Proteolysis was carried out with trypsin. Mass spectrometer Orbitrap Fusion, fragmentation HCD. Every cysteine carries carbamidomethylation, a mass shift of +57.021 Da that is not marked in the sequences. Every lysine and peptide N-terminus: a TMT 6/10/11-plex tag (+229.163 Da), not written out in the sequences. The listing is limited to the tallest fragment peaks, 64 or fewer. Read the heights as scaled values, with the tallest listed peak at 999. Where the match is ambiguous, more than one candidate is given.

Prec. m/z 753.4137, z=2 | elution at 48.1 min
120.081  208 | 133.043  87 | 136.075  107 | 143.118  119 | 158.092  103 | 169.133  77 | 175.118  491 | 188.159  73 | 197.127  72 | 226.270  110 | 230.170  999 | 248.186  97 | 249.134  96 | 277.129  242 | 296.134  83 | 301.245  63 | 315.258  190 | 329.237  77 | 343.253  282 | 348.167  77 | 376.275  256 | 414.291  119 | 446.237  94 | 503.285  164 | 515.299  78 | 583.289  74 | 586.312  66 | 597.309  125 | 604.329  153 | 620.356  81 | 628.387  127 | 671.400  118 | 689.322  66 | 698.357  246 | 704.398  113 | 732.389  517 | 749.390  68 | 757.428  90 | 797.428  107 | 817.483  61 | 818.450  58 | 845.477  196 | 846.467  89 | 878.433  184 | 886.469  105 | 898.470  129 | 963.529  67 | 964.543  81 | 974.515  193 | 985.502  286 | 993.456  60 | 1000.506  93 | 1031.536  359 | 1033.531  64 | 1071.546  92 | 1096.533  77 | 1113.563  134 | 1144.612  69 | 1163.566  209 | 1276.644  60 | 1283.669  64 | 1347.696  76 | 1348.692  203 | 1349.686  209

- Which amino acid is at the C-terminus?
  Arginine [R].

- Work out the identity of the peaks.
  y1 (175.118) | y5 (620.356) | y6 (749.390) | y7 (878.433) | y8 (993.456) | y10 (1163.566) | b1 (343.253) | b2 (414.291) | b4 (628.387) | b5 (757.428) | b6 (886.469) | b7 (1000.506) | b8 (1071.546) | y1-17 (158.092) | a1 (315.258) | internal NAFL (446.237) | Imm-F (120.081) | tag ion (230.170)

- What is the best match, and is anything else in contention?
  IAVDEENAFLR 99%

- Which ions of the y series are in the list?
  y1, y5, y6, y7, y8 and y10.

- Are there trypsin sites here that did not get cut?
  None were missed.